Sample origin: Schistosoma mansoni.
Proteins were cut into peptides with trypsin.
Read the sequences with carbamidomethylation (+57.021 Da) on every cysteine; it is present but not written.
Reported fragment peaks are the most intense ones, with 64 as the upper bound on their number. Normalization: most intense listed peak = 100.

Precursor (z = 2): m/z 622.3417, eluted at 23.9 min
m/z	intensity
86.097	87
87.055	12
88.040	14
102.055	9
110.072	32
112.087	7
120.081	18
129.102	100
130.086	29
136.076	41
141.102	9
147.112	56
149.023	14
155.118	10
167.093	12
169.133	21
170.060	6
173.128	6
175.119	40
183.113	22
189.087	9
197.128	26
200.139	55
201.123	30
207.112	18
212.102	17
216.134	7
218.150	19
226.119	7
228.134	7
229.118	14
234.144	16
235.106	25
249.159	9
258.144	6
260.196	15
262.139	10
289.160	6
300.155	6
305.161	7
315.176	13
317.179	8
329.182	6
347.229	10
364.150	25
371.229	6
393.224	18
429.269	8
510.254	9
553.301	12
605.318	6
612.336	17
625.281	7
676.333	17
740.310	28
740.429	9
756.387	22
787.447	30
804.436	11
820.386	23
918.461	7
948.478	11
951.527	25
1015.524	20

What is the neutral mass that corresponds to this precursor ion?
1242.669 Da, the result of (m/z minus 1.00728) times 2.

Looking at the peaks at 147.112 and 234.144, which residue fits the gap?
The peaks are 87.032 apart, matching serine (S) with residue mass 87.032.

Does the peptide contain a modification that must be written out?
Yes. Modification list: oxidation on M9.

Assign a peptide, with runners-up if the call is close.
- VPVKPNIDM[Oxidation]SK (prob. 99%)

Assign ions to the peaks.
86.097 [immonium L/I], 87.055 [immonium N], 88.040 [immonium D], 129.102 [y1-H2O], 130.086 [y1-NH3], 147.112 [y1], 169.133 [a2], 197.128 [b2], 216.134 [y2-H2O], 234.144 [y2], 317.179 [y3-CH4SO], 364.150 [y3-NH3], 756.387 [y7-CH4SO], 820.386 [y7], 948.478 [y8]

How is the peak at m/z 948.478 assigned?
The peak at m/z 948.478 is y8: the last 8 residues (KPNIDMSK), charge 1+.

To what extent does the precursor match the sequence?
By calculation the m/z is 622.3394, which means an error of +3.7 ppm.